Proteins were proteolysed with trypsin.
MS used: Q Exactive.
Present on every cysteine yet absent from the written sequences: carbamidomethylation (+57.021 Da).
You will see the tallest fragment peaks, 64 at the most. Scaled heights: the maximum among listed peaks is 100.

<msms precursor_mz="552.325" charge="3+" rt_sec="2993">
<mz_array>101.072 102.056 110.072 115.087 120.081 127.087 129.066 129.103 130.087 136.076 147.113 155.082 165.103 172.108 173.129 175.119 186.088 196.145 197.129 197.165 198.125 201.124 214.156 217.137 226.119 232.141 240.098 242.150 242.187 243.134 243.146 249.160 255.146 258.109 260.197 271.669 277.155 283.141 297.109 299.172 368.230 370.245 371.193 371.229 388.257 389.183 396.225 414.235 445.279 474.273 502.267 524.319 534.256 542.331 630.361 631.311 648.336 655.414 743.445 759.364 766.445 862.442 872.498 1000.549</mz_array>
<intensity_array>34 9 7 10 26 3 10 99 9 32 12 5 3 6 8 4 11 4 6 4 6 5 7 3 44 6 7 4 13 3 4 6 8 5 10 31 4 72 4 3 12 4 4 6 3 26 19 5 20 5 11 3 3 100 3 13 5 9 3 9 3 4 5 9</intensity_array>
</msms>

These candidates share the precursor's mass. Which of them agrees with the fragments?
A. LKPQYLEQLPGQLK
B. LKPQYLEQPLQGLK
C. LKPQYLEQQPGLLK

Best fit: A
Matched b and y ions stand at 11 for A, 9 for B and 8 for C.

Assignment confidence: 0.99
Annotated peaks: 147.113 = y1; 260.197 = y2; 388.257 = y3; 445.279 = y4; 542.331 = y5; 271.669 = y5++; 655.414 = y6; 242.187 = b2; 630.361 = b5; 743.445 = b6; 1000.549 = b8; 129.103 = y1-H2O; 130.087 = y1-NH3; 370.245 = y3-H2O; 371.229 = y3-NH3; 766.445 = y7-NH3; 283.141 = int(PGQ); 299.172 = int(GQL); 371.193 = int(LEQ); 389.183 = int(PQY); 396.225 = int(QLPG); 502.267 = int(PQYL); 534.256 = int(QYLE); 631.311 = int(PQYLE); 759.364 = int(PQYLEQ); 101.072 = imm Q; 102.056 = imm E; 136.076 = imm Y